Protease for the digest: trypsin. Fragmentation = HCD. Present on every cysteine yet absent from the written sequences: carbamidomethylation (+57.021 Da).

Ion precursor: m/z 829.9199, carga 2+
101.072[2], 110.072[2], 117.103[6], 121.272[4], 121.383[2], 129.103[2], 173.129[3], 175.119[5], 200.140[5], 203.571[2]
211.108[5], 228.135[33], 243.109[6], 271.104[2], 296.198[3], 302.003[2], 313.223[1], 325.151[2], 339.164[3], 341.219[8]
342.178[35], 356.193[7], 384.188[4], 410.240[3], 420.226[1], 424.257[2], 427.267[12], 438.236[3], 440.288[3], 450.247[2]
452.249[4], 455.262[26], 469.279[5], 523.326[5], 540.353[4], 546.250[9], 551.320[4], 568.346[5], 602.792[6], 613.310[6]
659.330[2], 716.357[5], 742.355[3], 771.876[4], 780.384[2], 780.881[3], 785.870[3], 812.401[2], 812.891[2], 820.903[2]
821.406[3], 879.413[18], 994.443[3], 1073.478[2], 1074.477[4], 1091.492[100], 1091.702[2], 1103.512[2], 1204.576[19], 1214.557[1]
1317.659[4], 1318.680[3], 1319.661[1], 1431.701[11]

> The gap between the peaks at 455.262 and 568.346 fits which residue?
Here the gap is 113.084, a match for leucine or isoleucine (L/I) with its residue mass of 113.084.

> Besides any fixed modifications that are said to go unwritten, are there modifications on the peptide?
None to report.

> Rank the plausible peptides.
VQNLLPDHEYQFR
Match probability: 99%
Alternatives: nothing close

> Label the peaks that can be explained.
y1+ (175.119) | y3+ (450.247) | y4+ (613.310) | y5+ (742.355) | y6+ (879.413) | y7+ (994.443) | y8+ (1091.492) | y8++ (546.250) | y9+ (1204.576) | y9++ (602.792) | y10+ (1317.659) | y10++ (659.330) | y11+ (1431.701) | y11++ (716.357) | y12++ (780.384) | b2+ (228.135) | b3+ (342.178) | b4+ (455.262) | b5+ (568.346) | y8-H2O+ (1073.478) | y12-NH3++ (771.876) | b2-NH3+ (211.108) | b3-NH3+ (325.151) | b4-NH3+ (438.236) | b5-NH3+ (551.320) | a2+ (200.140) | a4+ (427.267) | a5+ (540.353) | prec-NH3++ (821.406) | QN internal (243.109) | NLL internal (341.219) | QNL internal (356.193) | QNLL internal (469.279) | imm. Q (101.072) | imm. H (110.072) | y12++ isotope (780.881)

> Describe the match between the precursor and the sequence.
Theoretical m/z = 829.9179, thus error = +2.4 ppm.

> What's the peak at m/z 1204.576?
What appears at m/z 1204.576 is y9+, namely the last 9 residues (LPDHEYQFR), charge 1+.

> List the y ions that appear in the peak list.
y1, y3, y4, y5, y6, y7, y8, y9, y10, y11 and y12.